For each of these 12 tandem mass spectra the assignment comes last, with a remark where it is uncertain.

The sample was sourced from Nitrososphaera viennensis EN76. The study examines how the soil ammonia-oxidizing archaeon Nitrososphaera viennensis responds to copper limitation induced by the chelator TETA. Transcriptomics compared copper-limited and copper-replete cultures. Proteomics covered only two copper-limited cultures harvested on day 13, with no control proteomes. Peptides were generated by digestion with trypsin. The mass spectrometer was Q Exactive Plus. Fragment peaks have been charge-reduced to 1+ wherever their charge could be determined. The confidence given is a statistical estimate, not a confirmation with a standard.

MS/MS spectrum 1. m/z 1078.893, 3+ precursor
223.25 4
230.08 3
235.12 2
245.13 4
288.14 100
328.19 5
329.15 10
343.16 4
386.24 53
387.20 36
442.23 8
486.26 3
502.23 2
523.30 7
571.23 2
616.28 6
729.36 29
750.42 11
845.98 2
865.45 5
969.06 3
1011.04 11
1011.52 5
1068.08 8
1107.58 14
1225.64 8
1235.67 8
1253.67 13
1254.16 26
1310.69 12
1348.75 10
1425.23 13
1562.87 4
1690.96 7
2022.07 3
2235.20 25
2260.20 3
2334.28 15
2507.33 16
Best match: (+43.01)-MLVDNLGDVTITNDGATILKEIDVQHPAAK 0.90
Peak identities:
m/z 230.08: internal DN
m/z 235.12: internal HP
m/z 288.14: b2+
m/z 328.19: internal LVD
m/z 329.15: internal VDN
m/z 343.16: internal DNL
m/z 386.24: y4+
m/z 387.20: b3+
m/z 442.23: internal LVDN
m/z 502.23: b4+
m/z 523.30: y5+
m/z 616.28: b5+
m/z 729.36: b6+
m/z 750.42: y7+
m/z 845.98: y16++
m/z 865.45: y8+
m/z 1011.04: y19++
m/z 1107.58: y10+
m/z 1235.67: y11+
m/z 1253.67: y24++
m/z 1348.75: y12+
m/z 1425.23: b26++
m/z 1562.87: y14+
m/z 1690.96: y16+
m/z 2235.20: y21+
m/z 2334.28: y22+

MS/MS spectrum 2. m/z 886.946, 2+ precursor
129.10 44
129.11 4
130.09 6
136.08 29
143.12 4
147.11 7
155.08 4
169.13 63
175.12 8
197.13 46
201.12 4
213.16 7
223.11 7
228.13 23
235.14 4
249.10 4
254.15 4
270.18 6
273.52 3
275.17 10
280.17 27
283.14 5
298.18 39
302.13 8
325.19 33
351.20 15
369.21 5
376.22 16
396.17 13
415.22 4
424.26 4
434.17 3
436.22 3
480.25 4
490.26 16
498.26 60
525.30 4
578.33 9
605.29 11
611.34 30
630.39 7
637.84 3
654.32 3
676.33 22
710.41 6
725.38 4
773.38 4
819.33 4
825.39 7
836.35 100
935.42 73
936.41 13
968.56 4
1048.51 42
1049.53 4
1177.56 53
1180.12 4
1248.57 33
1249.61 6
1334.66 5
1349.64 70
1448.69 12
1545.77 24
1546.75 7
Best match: (+43.01)-ALPVTAELVC(+57.02)ADNTGAK 0.80; none of these 0.20
Peak identities:
m/z 129.10: y1-H2O+
m/z 130.09: y1-NH3+
m/z 147.11: y1+
m/z 169.13: internal PV-CO
m/z 197.13: internal PV
m/z 201.12: y2-NH3+
m/z 213.16: internal LV
m/z 228.13: b2+
m/z 275.17: y3+
m/z 280.17: internal PVT-H2O
m/z 298.18: internal PVT
m/z 302.13: internal TAE
m/z 325.19: b3+
m/z 369.21: internal PVTA
m/z 376.22: y4+
m/z 415.22: internal TAEL
m/z 424.26: b4+
m/z 490.26: y5+
m/z 498.26: internal PVTAE
m/z 525.30: b5+
m/z 578.33: b6-H2O+
m/z 605.29: y6+
m/z 611.34: internal PVTAEL
m/z 676.33: y7+
m/z 725.38: b7+
m/z 773.38: y15++
m/z 819.33: y8-NH3+
m/z 836.35: y8+
m/z 935.42: y9+
m/z 1048.51: y10+
m/z 1177.56: y11+
m/z 1248.57: y12+
m/z 1349.64: y13+
m/z 1448.69: y14+
m/z 1545.77: y15+

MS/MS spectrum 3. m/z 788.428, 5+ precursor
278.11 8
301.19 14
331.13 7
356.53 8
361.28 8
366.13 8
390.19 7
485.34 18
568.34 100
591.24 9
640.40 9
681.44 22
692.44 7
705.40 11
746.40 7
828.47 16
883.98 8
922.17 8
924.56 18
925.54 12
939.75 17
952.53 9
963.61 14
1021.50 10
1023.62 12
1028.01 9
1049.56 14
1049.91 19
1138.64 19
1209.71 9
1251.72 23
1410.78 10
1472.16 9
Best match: IASDYNKPDGLTVVRPENALQFVSALDVDKIPGIGPK at M+1 0.55; none of these 0.45
Peak identities:
m/z 278.11: internal YN
m/z 301.19: y3+
m/z 568.34: y6+
m/z 705.40: y14++
m/z 828.47: y16++
m/z 883.98: y17-NH3++
m/z 924.56: y9+
m/z 1023.62: y10+
m/z 1138.64: y11+
m/z 1251.72: y12+

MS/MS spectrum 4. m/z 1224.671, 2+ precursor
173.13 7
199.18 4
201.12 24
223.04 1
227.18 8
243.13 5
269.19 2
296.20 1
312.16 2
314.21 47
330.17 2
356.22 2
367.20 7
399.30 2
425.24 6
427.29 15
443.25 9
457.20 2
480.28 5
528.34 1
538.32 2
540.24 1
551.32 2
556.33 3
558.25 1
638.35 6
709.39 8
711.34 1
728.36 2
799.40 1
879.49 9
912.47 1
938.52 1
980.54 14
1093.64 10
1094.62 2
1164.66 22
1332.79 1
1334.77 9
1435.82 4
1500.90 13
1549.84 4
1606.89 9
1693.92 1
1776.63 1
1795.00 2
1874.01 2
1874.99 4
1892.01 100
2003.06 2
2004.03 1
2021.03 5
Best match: SIIIEPTSGNTGIALTGIASALGYK at M+1 0.99
Peak identities:
m/z 173.13: a2+
m/z 199.18: internal II-CO
m/z 201.12: b2+
m/z 227.18: internal II
m/z 243.13: internal IE
m/z 296.20: b3-H2O+
m/z 314.21: b3+
m/z 356.22: internal IIE
m/z 367.20: y3+
m/z 399.30: a4+
m/z 427.29: b4+
m/z 457.20: internal PTSGN
m/z 480.28: y4+
m/z 528.34: a5+
m/z 538.32: b5-H2O+
m/z 551.32: y5+
m/z 556.33: b5+
m/z 638.35: y6+
m/z 709.39: y7+
m/z 879.49: y9+
m/z 980.54: y10+
m/z 1093.64: y11+
m/z 1164.66: y12+
m/z 1334.77: y14+
m/z 1435.82: y15+
m/z 1549.84: y16+
m/z 1606.89: y17+
m/z 1693.92: y18+
m/z 1874.01: y20-H2O+
m/z 1874.99: y20-NH3+
m/z 1892.01: y20+
m/z 2003.06: y21-H2O+
m/z 2004.03: y21-NH3+
m/z 2021.03: y21+

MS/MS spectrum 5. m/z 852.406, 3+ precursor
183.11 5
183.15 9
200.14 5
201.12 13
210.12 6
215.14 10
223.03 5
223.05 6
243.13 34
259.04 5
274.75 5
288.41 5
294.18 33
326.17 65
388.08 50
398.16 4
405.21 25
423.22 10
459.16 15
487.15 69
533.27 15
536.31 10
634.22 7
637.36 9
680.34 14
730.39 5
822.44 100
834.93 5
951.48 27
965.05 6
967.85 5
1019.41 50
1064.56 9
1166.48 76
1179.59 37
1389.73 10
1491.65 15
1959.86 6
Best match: C(+39.99)DEVFQKEFPLDLEGQTIEFK 0.75; none of these 0.25
Peak identities:
m/z 215.14: internal TI
m/z 243.13: internal LE
m/z 259.04: b2+
m/z 294.18: y2+
m/z 326.17: internal PLD
m/z 388.08: b3+
m/z 405.21: y3-H2O+
m/z 423.22: y3+
m/z 459.16: a4+
m/z 487.15: b4+
m/z 533.27: internal FQKE
m/z 536.31: y4+
m/z 634.22: b5+
m/z 637.36: y5+
m/z 822.44: y7+
m/z 951.48: y8+
m/z 1019.41: b8+
m/z 1064.56: y9+
m/z 1166.48: b9+
m/z 1179.59: y10+
m/z 1389.73: y12+
m/z 1491.65: b12+

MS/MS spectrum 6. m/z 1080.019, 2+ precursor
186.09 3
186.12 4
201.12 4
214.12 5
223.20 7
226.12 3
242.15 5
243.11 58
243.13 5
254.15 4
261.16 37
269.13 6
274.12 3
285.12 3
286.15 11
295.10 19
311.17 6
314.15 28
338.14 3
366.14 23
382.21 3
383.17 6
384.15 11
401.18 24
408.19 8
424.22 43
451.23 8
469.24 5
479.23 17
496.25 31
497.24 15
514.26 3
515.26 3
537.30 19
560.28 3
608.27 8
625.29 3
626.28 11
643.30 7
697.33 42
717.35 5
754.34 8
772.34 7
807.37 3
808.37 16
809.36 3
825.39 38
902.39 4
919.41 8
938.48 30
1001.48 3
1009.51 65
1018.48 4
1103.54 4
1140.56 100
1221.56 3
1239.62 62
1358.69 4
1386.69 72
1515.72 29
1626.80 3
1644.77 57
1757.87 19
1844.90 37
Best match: AGNASLEEFVMALQC(+57.02)LYNK at M+1 0.99
Peak identities:
m/z 186.09: internal NA
m/z 201.12: internal SL
m/z 242.15: internal LQ
m/z 243.11: b3+
m/z 243.13: internal LE
m/z 261.16: y2+
m/z 274.12: internal C(+57.02)L
m/z 286.15: a4+
m/z 314.15: b4+
m/z 383.17: b5-H2O+
m/z 384.15: b5-NH3+
m/z 401.18: b5+
m/z 424.22: y3+
m/z 496.25: b6-H2O+
m/z 497.24: b6-NH3+
m/z 514.26: b6+
m/z 537.30: y4+
m/z 625.29: b7-H2O+
m/z 626.28: b7-NH3+
m/z 643.30: b7+
m/z 697.33: y5+
m/z 754.34: b8-H2O+
m/z 772.34: b8+
m/z 808.37: y6-NH3+
m/z 825.39: y6+
m/z 902.39: b9-NH3+
m/z 919.41: b9+
m/z 938.48: y7+
m/z 1009.51: y8+
m/z 1018.48: b10+
m/z 1140.56: y9+
m/z 1239.62: y10+
m/z 1386.69: y11+
m/z 1515.72: y12+
m/z 1644.77: y13+
m/z 1757.87: y14+
m/z 1844.90: y15+

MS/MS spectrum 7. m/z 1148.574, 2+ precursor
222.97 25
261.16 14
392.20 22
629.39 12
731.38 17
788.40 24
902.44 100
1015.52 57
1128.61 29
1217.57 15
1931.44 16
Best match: ALASESEANFFIINGPEIMNK at M+1 0.90
Peak identities:
m/z 261.16: y2+
m/z 392.20: y3+
m/z 731.38: y6+
m/z 788.40: y7+
m/z 902.44: y8+
m/z 1015.52: y9+
m/z 1128.61: y10+

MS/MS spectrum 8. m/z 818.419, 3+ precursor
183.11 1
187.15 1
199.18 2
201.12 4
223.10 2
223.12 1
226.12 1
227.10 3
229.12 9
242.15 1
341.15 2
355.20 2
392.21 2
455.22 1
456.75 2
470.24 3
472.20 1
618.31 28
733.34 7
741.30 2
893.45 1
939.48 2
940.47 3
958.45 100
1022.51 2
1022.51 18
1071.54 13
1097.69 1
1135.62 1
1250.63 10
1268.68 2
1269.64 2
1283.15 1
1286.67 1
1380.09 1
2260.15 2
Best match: LDPEKMGPWLTIIPQDPESSAK at M+1 0.90
Peak identities:
m/z 201.12: a2+
m/z 226.12: internal PQ
m/z 227.10: internal PE
m/z 229.12: b2+
m/z 341.15: internal PQD
m/z 355.20: internal PEK
m/z 392.21: y4+
m/z 455.22: b4+
m/z 472.20: internal MGPW
m/z 618.31: y6+
m/z 733.34: y7+
m/z 958.45: y9+
m/z 1022.51: b18-NH3++
m/z 1071.54: y10+
m/z 1250.63: b11-H2O+

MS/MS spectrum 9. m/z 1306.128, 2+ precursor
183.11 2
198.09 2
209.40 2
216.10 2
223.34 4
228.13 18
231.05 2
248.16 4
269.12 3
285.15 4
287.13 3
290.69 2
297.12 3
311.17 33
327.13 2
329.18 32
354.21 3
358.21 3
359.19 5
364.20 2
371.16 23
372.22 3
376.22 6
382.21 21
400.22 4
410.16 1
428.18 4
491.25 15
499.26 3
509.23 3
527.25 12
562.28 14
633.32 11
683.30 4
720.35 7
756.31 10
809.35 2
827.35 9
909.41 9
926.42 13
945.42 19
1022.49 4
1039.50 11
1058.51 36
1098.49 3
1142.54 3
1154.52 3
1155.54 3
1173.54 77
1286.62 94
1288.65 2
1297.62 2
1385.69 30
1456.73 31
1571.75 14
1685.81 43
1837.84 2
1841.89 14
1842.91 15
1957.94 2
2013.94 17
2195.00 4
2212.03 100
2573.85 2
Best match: INTAPTGDGVNDAVIDLN(-17.03)GASAADQTK 0.70; none of these 0.30
Peak identities:
m/z 198.09: internal NT-H2O
m/z 216.10: internal NT
m/z 228.13: b2+
m/z 248.16: y2+
m/z 269.12: internal NTA-H2O
m/z 287.13: internal NTA
m/z 311.17: b3-H2O+
m/z 329.18: b3+
m/z 358.21: y3-H2O+
m/z 359.19: y3-NH3+
m/z 371.16: internal PTGD
m/z 372.22: a4+
m/z 376.22: y3+
m/z 382.21: b4-H2O+
m/z 400.22: b4+
m/z 428.18: internal PTGDG
m/z 491.25: y4+
m/z 527.25: internal PTGDGV
m/z 562.28: y5+
m/z 633.32: y6+
m/z 720.35: y7+
m/z 945.42: y10+
m/z 1022.49: b11-H2O+
m/z 1058.51: y11+
m/z 1155.54: b12+
m/z 1173.54: y12+
m/z 1286.62: y13+
m/z 1297.62: parent-NH3++
m/z 1385.69: y14+
m/z 1456.73: y15+
m/z 1571.75: y16+
m/z 1685.81: y17+
m/z 1841.89: y19+
m/z 2013.94: y21+
m/z 2195.00: y23-NH3+
m/z 2212.03: y23+

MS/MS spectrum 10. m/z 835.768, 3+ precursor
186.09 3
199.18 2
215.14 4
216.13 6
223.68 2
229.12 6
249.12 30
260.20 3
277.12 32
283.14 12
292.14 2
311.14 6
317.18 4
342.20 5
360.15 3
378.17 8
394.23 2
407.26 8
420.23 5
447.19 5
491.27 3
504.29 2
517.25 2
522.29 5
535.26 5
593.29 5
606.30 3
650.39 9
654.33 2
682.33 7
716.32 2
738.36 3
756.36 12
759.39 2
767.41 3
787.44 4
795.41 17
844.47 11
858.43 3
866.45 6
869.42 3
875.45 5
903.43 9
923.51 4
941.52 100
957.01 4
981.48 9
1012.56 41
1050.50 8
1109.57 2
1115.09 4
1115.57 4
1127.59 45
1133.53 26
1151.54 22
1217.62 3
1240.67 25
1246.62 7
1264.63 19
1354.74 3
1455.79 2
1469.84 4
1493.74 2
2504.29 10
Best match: FETSKYFFTLIDAPGHKDFIK at M+1 0.99
Peak identities:
m/z 215.14: internal TL
m/z 216.13: internal SK
m/z 229.12: internal ID
m/z 249.12: a2+
m/z 260.20: y2+
m/z 277.12: b2+
m/z 283.14: internal YF-CO
m/z 292.14: internal PGH
m/z 311.14: internal YF
m/z 317.18: y5-NH3++
m/z 342.20: internal LID
m/z 360.15: b3-H2O+
m/z 378.17: b3+
m/z 394.23: y6++
m/z 407.26: y3+
m/z 420.23: internal PGHK
m/z 447.19: b4-H2O+
m/z 522.29: y4+
m/z 535.26: internal PGHKD
m/z 593.29: b5+
m/z 650.39: y5+
m/z 682.33: internal PGHKDF
m/z 756.36: b6+
m/z 787.44: y6+
m/z 844.47: y7+
m/z 866.45: y15-NH3++
m/z 903.43: b7+
m/z 923.51: y8-H2O+
m/z 941.52: y8+
m/z 1012.56: y9+
m/z 1050.50: b8+
m/z 1109.57: y10-H2O+
m/z 1127.59: y10+
m/z 1133.53: b9-H2O+
m/z 1151.54: b9+
m/z 1240.67: y11+
m/z 1246.62: b10-H2O+
m/z 1264.63: b10+
m/z 2504.29: parent+

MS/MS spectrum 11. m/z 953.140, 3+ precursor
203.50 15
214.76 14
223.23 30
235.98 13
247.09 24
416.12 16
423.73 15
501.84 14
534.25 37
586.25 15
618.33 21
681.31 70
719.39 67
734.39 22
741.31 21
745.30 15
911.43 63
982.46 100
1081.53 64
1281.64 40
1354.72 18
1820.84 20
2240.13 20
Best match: RQYGITPDMANGTAVTVVAMVFGNMGR at M+1 0.85; none of these 0.15
Peak identities:
m/z 534.25: y5+
m/z 618.33: b5+
m/z 681.31: y6+
m/z 719.39: b6+
m/z 911.43: y8+
m/z 982.46: y9+
m/z 1081.53: y10+
m/z 1281.64: y12+

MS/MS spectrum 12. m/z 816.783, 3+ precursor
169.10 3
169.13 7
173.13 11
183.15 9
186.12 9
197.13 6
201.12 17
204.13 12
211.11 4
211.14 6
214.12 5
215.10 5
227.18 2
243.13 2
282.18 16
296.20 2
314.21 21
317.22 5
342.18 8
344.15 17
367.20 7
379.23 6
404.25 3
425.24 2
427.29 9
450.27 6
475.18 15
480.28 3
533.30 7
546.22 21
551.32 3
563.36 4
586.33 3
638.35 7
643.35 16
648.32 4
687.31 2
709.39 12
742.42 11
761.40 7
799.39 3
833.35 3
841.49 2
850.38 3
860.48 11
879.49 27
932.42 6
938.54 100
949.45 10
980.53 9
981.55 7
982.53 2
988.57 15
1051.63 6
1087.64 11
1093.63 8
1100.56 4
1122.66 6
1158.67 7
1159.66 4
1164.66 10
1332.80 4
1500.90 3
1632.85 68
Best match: SIIIEPTSGNTGIALTGIASALGYK at M+1 0.85; SIIIEPTSGN(+0.98)TGIALTGIASALGYK 0.10
Peak identities (best match):
m/z 173.13: a2+
m/z 201.12: b2+
m/z 296.20: b3-H2O+
m/z 314.21: b3+
m/z 367.20: y3+
m/z 427.29: b4+
m/z 480.28: y4+
m/z 551.32: y5+
m/z 638.35: y6+
m/z 709.39: y7+
m/z 879.49: y9+
m/z 1093.63: y11+
m/z 1164.66: y12+